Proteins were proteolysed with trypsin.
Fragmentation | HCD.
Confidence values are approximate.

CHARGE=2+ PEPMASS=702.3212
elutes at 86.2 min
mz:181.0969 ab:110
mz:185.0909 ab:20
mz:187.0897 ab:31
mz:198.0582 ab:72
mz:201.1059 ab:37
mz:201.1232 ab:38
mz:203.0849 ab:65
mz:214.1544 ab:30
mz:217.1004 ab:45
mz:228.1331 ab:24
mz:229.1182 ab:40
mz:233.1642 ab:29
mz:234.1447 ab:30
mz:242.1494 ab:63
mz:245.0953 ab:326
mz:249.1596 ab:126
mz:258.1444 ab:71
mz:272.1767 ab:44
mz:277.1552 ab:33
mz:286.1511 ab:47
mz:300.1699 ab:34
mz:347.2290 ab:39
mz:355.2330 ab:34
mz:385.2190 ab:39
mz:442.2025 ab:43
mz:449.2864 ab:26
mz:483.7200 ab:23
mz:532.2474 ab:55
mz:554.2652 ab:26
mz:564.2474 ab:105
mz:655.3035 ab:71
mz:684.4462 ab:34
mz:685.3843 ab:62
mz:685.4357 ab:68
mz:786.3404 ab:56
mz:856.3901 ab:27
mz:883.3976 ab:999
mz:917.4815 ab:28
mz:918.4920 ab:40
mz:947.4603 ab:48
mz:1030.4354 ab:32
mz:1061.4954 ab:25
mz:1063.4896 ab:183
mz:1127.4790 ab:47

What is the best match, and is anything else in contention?
#1 LYPM[Oxidation]PMTSYER - 99%

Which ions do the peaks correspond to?
655.30: y5
786.34: y6
883.40: y7
442.20: y7^2
1030.44: y8
1127.48: y9
564.25: y9^2
277.16: b2
286.15: y2-H2O
1063.49: y9-CH4SO
532.25: y9-CH4SO^2
249.16: a2
217.10: internal PM[Oxidation]-CO
245.10: internal PM[Oxidation]

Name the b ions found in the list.
b2.

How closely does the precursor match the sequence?
The m/z should be 702.3203 in theory, so the error is +1.2 ppm.

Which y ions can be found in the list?
y5, y6, y7, y8 and y9.

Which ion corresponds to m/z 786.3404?
The peak at m/z 786.3404 is the ion y6, which here means the last 6 residues (MTSYER), charge 1+.